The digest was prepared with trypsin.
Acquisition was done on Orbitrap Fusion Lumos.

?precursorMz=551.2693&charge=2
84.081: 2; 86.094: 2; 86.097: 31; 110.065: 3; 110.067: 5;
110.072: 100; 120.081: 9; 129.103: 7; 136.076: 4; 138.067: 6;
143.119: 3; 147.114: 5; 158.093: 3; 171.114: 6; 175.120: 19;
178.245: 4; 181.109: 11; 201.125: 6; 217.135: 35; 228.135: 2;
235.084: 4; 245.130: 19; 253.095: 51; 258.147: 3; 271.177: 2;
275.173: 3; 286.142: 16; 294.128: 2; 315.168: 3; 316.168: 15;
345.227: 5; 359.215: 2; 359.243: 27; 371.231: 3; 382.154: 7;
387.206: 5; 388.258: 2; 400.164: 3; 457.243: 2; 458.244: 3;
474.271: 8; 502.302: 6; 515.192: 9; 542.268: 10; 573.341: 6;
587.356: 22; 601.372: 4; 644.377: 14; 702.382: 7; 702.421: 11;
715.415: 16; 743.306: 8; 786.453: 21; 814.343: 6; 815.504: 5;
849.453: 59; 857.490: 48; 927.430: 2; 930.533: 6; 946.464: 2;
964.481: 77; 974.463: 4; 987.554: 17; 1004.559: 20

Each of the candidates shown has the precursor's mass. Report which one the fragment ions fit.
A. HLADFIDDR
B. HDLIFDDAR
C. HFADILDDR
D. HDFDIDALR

HDFDIDALR (D). Matching the b and y ions to the spectrum gives 3 for A, 5 for B, 4 for C and 13 for D.

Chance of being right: 99%
Annotation: L/I immonium 86.097; H immonium 110.072; F immonium 120.081; y1-NH3 158.093; y1 175.120; b2-H2O 235.084; b2 253.095; y2-NH3 271.177; y3 359.243; b3-H2O 382.154; b3 400.164; y4-NH3 457.243; y4 474.271; b4 515.192; prec-H2O^2+ 542.268; y5 587.356; y6 702.382; b6 743.306; b7 814.343; y7 849.453; b8 927.430; y8-H2O 946.464; y8 964.481
Further peaks fit a co-eluting peptide: IGDITVNLQK, charge 2, m/z 550.82; its peaks: y1 147.114; b2 171.114; y2 275.173; b3 286.142; y3 388.258; y4 502.302; y5 601.372; y6 702.421; y7 815.504; y8 930.533; y9 987.554